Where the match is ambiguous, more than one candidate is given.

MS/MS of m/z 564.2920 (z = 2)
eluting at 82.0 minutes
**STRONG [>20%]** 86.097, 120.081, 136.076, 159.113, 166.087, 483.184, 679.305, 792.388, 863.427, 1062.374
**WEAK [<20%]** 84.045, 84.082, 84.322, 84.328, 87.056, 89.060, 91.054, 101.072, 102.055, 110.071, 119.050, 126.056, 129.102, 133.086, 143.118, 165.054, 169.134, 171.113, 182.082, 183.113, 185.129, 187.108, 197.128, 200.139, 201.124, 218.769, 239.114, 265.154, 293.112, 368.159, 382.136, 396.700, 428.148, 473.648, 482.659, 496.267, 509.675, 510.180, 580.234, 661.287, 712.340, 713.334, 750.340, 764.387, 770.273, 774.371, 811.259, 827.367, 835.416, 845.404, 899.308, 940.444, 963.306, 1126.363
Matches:
1. THEDPVIAVF, 99%
PTMs: none
Elemental formula: C52H78N12O16
Backbone bonds with an ion: 8 of 9
Taxon: Homo sapiens
Ion assignments:
  166.087 y(1)
  265.154 y(2)
  239.114 b(2)
  368.159 b(3)
  483.184 b(4)
  580.234 b(5)
  679.305 b(6)
  792.388 b(7)
  396.700 b(7)(2+)
  863.427 b(8)
  661.287 b(6)-18
  774.371 b(7)-18
  143.118 int. AV-28
  169.134 int. PV-28
  171.113 int. AV
  185.129 int. IA
  197.128 int. PV
  382.136 int. HED
  84.045 imm(E-18)
  86.097 imm(L/I)
  102.055 imm(E)
  110.071 imm(H)
  120.081 imm(F)

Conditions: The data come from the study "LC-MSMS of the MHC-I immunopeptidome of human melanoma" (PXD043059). Species sampled: Homo sapiens. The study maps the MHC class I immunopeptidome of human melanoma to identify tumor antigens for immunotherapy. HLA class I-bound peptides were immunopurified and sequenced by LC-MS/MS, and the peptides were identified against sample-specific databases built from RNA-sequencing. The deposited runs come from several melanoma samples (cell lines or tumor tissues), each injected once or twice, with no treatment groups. Experimental condition: extract: MHC class I immunoprecipitated peptides. Keep in mind that nobody digested this sample with a protease before measuring it. MS used: orbitrap.